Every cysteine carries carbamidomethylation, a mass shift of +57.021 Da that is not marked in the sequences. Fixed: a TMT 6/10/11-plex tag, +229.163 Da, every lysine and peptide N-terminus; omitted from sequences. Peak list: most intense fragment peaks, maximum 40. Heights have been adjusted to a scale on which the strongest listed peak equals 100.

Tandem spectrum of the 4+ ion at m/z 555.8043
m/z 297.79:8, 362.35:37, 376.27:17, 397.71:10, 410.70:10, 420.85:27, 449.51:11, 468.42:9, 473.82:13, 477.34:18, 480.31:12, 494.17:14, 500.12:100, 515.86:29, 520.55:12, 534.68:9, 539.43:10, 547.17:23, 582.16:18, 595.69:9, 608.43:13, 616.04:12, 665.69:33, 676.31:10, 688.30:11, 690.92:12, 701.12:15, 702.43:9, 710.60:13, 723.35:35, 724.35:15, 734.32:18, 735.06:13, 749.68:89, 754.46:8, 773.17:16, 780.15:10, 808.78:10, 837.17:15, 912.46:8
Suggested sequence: unknown
Observed mass: 2219.188 Da

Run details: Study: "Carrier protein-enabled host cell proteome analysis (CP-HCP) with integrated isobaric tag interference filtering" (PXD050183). Sample from Escherichia coli. Sample details: strain: DH5-alpha; material: cell lysate digest; medium: LB broth. Proteolytic enzyme: trypsin. Fragment spectra were generated by CID and measured on Orbitrap Fusion. Fragment tolerance: 0.5 m/z.